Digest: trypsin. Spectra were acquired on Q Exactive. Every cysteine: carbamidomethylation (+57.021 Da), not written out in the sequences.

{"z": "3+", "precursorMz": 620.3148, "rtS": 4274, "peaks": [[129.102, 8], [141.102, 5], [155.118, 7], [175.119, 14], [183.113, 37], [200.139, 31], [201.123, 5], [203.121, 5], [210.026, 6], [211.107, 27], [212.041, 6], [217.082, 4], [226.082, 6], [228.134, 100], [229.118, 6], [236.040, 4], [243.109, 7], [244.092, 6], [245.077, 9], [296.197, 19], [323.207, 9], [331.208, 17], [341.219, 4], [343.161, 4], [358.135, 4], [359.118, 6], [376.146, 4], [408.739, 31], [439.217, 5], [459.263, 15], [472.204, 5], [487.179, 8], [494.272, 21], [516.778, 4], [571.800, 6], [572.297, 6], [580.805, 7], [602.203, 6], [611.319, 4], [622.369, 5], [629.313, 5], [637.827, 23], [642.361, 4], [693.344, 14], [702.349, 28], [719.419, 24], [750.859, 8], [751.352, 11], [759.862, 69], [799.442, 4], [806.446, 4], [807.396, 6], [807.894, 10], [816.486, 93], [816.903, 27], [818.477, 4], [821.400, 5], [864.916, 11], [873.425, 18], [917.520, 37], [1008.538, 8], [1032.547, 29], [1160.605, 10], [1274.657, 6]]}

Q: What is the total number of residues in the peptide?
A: Residue count: 16.

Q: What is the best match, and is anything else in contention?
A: LNIDENQDTPPKYGVR
Assignment confidence: 0.99

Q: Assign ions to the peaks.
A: {"y1": 175.12, "a2": 200.14, "int(ID-CO)": 201.12, "b2-NH3": 211.11, "int(DT)": 217.08, "int(EN-H2O)": 226.08, "b2": 228.13, "int(ID)": 229.12, "int(NQ)": 243.11, "int(EN)": 244.09, "int(DE)": 245.08, "b3-H2O": 323.21, "y3": 331.21, "b3": 341.22, "int(NID)": 343.16, "int(NQD)": 358.14, "int(DEN)": 359.12, "y7^2": 408.74, "b4-NH3": 439.22, "y8^2": 459.26, "int(NIDE)": 472.20, "int(DENQ)": 487.18, "y4": 494.27, "y9^2": 516.78, "y10-H2O^2": 571.80, "y10-NH3^2": 572.30, "y10^2": 580.81, "y5": 622.37, "y11-NH3^2": 629.31, "y11^2": 637.83, "int(PPKYGV)": 642.36, "y12-H2O^2": 693.34, "y12^2": 702.35, "y6": 719.42, "y13-H2O^2": 750.86, "y13-NH3^2": 751.35, "y13^2": 759.86, "y7-NH3": 799.44, "y14-H2O^2": 807.40, "y14-NH3^2": 807.89, "y15-NH3^2": 864.92, "y15^2": 873.43, "y8": 917.52, "y9": 1032.55, "y10": 1160.61, "y11": 1274.66}

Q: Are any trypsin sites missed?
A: 1: after K12.

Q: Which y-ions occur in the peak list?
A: y1, y3, y4, y5, y6, y7, y8, y9, y10, y11, y12, y13 and y15.

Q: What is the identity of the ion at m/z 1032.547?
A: m/z 1032.547 corresponds to y9, i.e. the last 9 residues (DTPPKYGVR), charge 1+.

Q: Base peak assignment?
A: m/z 228.134 represents b2, namely the first 2 residues (LN), charge 1+.